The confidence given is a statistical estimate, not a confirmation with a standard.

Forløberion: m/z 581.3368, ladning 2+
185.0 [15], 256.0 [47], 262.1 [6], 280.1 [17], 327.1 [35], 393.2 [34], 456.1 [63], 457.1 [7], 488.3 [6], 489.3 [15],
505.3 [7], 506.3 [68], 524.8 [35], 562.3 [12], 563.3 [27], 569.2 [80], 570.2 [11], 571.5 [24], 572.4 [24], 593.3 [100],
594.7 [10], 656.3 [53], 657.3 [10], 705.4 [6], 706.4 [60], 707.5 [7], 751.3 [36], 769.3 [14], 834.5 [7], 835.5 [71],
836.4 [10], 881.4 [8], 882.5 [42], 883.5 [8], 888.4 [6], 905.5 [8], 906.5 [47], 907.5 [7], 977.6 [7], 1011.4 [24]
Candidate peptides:
1. LVDLEEALQK(+4.03) (prob. 60%)
Interpreted peaks: 524.8 -> y9++; 572.4 -> precursor-H2O++; 1011.4 -> b9; 185.0 -> a2; 834.5 -> y7; 262.1 -> y2-NH3

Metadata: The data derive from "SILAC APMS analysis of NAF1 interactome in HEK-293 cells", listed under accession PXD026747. The sample comes from Homo sapiens. Conditions of this sample: strain: Flp-In T-REx 293; material: cells; time: 3 h induction. The digest was prepared with trypsin. Instrument used: LTQ Orbitrap Elite. MS2 resolution: low (0.5 m/z tolerance).